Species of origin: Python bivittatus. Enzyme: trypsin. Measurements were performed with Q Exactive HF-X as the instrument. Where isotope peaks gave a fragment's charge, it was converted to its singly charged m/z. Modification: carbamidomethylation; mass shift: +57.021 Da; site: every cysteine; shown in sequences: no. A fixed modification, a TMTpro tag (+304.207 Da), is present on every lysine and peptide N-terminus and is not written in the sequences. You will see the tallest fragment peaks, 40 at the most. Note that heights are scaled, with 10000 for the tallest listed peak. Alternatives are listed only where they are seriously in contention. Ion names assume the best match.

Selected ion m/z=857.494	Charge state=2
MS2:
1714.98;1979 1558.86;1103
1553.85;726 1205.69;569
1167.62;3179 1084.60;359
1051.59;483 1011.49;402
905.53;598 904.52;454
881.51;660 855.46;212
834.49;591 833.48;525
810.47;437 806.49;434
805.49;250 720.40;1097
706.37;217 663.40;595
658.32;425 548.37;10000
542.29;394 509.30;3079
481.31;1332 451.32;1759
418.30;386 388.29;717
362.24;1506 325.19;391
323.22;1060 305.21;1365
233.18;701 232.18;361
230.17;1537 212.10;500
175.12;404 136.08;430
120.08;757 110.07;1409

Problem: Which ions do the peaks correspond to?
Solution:
ion	m/z
imm(F)	120.08
int PN	212.10
cleaved tag	305.21
int PNI	325.19
b1	362.24
y1	451.32
a2	481.31
b2	509.30
y2	548.37
int PNIAFD	658.32
y3	663.40
b4	720.40
a5	805.49
y4	810.47
b5	833.48
y5	881.51
b6	904.52
b7	1051.59
y8	1205.69

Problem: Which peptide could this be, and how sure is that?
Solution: GFPNIAFDPK
Reliability: 0.99

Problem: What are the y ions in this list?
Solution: y1, y2, y3, y4, y5 and y8.

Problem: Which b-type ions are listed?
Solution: b1, b2, b4, b5, b6 and b7.

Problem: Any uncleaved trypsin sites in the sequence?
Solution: There are none.

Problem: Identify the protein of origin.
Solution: Nidogen-1 (NID1, A0A9F2R418), residues 134 to 143.